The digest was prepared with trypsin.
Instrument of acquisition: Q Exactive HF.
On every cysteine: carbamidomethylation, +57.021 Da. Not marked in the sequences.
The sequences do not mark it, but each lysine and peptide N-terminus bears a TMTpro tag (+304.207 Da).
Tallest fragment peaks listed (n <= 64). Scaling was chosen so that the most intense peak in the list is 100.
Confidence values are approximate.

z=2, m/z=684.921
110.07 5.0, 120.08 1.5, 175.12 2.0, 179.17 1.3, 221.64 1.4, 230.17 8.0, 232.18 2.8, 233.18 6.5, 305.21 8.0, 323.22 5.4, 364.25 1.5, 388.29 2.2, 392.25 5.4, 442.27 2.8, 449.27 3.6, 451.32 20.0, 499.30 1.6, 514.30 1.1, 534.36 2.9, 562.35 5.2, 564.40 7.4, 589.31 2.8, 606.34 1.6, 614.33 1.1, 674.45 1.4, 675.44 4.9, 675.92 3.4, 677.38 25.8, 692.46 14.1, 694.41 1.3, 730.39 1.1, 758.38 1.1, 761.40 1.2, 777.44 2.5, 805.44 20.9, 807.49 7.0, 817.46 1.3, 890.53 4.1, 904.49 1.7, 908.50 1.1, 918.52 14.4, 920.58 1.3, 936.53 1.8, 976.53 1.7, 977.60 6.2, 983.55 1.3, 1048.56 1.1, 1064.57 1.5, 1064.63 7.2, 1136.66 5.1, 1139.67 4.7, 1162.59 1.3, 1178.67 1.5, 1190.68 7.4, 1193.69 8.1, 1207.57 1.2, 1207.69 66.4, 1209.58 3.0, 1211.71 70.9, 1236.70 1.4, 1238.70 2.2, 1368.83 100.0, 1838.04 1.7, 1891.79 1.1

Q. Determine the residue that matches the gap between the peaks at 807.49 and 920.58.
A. The peaks are 113.09 apart, matching leucine or isoleucine (L/I) with residue mass 113.08.

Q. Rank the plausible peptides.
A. SGLDQIK
Probability correct: 0.99
Next best: none in contention

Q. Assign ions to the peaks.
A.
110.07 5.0 [?], 120.08 1.5 [?], 175.12 2.0 [?], 179.17 1.3 [?], 221.64 1.4 [?], 230.17 8.0 [?], 232.18 2.8 [?], 233.18 6.5 [?], 305.21 8.0 [intact tag], 323.22 5.4 [?], 364.25 1.5 [a1+], 388.29 2.2 [?], 392.25 5.4 [b1+], 442.27 2.8 [?], 449.27 3.6 [b2+], 451.32 20.0 [y1+], 499.30 1.6 [?], 514.30 1.1 [?], 534.36 2.9 [a3+], 562.35 5.2 [b3+], 564.40 7.4 [y2+], 589.31 2.8 [?], 606.34 1.6 [?], 614.33 1.1 [?], 674.45 1.4 [y3-H2O+], 675.44 4.9 [y3-NH3+], 675.92 3.4 [prec-H2O++], 677.38 25.8 [b4+], 692.46 14.1 [y3+], 694.41 1.3 [?], 730.39 1.1 [?], 758.38 1.1 [?], 761.40 1.2 [?], 777.44 2.5 [a5+], 805.44 20.9 [b5+], 807.49 7.0 [y4+], 817.46 1.3 [?], 890.53 4.1 [a6+], 904.49 1.7 [?], 908.50 1.1 [?], 918.52 14.4 [b6+], 920.58 1.3 [y5+], 936.53 1.8 [?], 976.53 1.7 [?], 977.60 6.2 [y6+], 983.55 1.3 [?], 1048.56 1.1 [?], 1064.57 1.5 [?], 1064.63 7.2 [?], 1136.66 5.1 [?], 1139.67 4.7 [?], 1162.59 1.3 [?], 1178.67 1.5 [?], 1190.68 7.4 [?], 1193.69 8.1 [?], 1207.57 1.2 [?], 1207.69 66.4 [?], 1209.58 3.0 [?], 1211.71 70.9 [?], 1236.70 1.4 [?], 1238.70 2.2 [?], 1368.83 100.0 [prec+], 1838.04 1.7 [?], 1891.79 1.1 [?]

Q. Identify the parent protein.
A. HECT domain E3 ubiquitin protein ligase 4 (Hectd4, A0A8I5ZZM0), residues 2788 to 2794.

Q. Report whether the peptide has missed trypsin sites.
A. It has none.

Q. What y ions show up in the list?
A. y1, y2, y3, y4, y5 and y6.